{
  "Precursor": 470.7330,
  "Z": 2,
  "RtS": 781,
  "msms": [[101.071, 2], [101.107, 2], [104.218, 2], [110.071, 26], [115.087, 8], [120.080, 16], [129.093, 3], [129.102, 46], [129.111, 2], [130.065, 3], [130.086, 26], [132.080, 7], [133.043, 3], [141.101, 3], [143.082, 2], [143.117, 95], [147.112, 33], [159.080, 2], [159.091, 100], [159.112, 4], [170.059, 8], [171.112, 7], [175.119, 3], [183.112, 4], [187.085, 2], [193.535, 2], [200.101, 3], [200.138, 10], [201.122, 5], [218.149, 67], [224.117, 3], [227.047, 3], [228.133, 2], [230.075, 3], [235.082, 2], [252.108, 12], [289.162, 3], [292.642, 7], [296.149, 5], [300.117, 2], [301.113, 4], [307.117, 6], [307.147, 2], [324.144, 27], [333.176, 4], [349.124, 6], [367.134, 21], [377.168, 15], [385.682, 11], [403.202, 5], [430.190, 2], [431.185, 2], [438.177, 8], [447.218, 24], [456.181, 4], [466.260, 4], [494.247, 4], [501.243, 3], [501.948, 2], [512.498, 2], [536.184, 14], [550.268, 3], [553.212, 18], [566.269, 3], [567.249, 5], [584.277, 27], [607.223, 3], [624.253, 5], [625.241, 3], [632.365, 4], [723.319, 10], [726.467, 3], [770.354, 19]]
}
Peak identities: 147.112 is y1, 218.149 is y2, 333.176 is y3, 447.218 is y4, 584.277 is y5, 292.642 is y5(2+), 770.354 is y6, 385.682 is y6(2+), 171.112 is b2, 494.247 is b4, 723.319 is b6, 129.102 is y1-18, 130.086 is y1-17, 200.138 is y2-18, 201.122 is y2-17, 430.190 is y4-17, 566.269 is y5-18, 567.249 is y5-17, 377.168 is y6-17(2+), 143.117 is a2, 230.075 is int(ND), 252.108 is int(HN), 296.149 is int(WH-28), 301.113 is int(NDA), 324.144 is int(WH), 367.134 is int(HND), 553.212 is int(WHND), 101.107 is Imm-K, 110.071 is Imm-H, 159.091 is Imm-W
Sequence: GIWHNDAK (confidence 99%)
Modified residues: none
Molecular formula: C42H61N13O12
Calculated monoisotopic mass: 939.4563 Da
Intensity explained: 79%
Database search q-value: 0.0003
Neutral mass: 939.451 Da

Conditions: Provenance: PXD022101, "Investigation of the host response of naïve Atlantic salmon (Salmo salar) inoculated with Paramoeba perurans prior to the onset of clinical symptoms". Taxon: Salmo salar. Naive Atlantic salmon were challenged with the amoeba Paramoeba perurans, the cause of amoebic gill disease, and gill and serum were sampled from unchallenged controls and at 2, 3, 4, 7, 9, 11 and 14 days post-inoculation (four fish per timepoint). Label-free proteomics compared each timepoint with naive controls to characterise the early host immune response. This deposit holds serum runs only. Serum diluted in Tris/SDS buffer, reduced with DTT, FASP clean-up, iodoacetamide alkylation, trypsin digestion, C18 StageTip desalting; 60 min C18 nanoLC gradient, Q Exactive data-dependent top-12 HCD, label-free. The sample: material: blood serum. Protease: trypsin. The instrument was Q Exactive, and the fragmentation method was HCD.